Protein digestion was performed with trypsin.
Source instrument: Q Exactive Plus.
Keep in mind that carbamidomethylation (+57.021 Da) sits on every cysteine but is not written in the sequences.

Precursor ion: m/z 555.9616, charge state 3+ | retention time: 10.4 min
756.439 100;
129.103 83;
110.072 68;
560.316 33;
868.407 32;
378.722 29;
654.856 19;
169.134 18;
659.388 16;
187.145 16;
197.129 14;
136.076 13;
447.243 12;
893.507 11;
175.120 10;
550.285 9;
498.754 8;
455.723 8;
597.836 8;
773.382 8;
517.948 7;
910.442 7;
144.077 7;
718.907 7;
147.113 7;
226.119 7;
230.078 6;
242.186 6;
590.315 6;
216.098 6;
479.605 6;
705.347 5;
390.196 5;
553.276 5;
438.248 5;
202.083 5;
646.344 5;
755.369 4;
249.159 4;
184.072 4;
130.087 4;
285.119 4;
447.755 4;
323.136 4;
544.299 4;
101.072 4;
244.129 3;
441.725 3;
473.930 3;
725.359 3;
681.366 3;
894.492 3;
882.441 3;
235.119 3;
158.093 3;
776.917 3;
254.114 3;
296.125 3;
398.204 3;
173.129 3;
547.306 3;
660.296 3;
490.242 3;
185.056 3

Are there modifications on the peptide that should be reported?
No.

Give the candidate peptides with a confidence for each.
{"NDKNTSIHPVINASR": "almost certain"}

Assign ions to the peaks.
756.439 y7; 110.072 imm H; 560.316 y5; 378.722 y7++; 654.856 y12++; 169.134 int. PV-CO; 659.388 y6; 197.129 int. PV; 893.507 y8; 175.120 y1; 550.285 precursor-NH3+++; 455.723 b8++; 597.836 y11++; 773.382 b7; 517.948 y14+++; 910.442 b8; 718.907 y13++; 230.078 b2; 216.098 int. NT; 479.605 y13+++; 438.248 y8-H2O++; 202.083 a2; 646.344 y12-NH3++; 755.369 b7-H2O; 244.129 int. DK; 882.441 a8; 235.119 int. HP; 158.093 y1-NH3; 547.306 y10++; 660.296 b6